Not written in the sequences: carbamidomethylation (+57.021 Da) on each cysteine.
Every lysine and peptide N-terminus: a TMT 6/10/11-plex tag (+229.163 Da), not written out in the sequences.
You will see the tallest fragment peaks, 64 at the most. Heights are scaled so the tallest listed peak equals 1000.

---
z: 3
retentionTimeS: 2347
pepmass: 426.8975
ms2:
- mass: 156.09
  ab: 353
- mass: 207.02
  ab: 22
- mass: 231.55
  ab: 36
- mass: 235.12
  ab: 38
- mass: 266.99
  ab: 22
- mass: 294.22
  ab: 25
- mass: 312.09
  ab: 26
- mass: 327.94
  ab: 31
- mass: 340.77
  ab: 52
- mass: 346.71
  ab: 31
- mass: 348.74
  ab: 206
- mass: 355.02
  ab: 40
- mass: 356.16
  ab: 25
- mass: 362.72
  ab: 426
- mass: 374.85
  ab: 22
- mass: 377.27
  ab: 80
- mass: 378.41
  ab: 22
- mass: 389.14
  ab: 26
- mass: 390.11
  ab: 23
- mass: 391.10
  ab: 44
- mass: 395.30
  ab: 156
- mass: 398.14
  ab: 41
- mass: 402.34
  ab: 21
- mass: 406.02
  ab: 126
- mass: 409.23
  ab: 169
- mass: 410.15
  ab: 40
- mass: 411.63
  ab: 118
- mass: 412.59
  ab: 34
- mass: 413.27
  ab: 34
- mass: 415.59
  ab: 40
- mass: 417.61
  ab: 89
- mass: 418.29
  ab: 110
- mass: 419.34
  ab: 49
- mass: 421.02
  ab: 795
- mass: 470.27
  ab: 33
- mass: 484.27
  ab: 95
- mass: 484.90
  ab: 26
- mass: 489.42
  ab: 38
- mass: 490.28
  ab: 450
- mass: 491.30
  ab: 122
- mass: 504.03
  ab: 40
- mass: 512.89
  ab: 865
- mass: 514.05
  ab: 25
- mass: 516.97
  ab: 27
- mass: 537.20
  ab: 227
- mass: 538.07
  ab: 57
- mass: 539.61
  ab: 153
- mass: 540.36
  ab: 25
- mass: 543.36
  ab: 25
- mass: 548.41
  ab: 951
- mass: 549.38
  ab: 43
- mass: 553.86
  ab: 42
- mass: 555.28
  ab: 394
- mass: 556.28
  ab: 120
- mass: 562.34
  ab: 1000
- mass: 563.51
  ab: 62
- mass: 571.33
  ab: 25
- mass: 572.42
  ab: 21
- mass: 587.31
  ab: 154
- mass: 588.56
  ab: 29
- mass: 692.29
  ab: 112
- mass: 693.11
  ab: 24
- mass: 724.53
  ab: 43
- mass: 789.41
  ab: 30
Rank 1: FIPHENGVH, confident, 99%
Modifications: only the fixed ones
Chemical formula: C56[13C]4H88N15[15N]O15
Calculated mass: 1277.6720 Da
Intensity explained: 68%
Bond coverage: 7 of 8
Cleavage: one end was not made by the enzyme
Order not shown by the fragments: E5-N6
Explained peaks: 562.34 (b8++), 512.89 (b7++), 421.02 (prec-H2O+++), 490.28 (b2), 362.72 (b4++), 555.28 (y5), 156.09 (y1), 537.20 (y5-H2O), 409.23 (y4-NH3), 395.30 (y7++), 587.31 (b3), 491.30 (b2 iso1), 556.28 (y5 iso1), 692.29 (y6), 418.29 (b5-H2O++), 484.27 (b6++), 377.27 (b1), 538.07 (y5-H2O iso1), 724.53 (b4), 410.15 (y4-NH3 iso1), 346.71 (y6++), 789.41 (y7), 312.09 (y3), 693.11 (y6 iso1), 378.41 (b1 iso1)

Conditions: The material is from Homo sapiens. Conditions of this sample: fraction: 2. The enzyme used for digestion was trypsin. Fragmentation by CID; spectra measured on Orbitrap Fusion Lumos. Expect fragment mass errors of up to 0.5 m/z.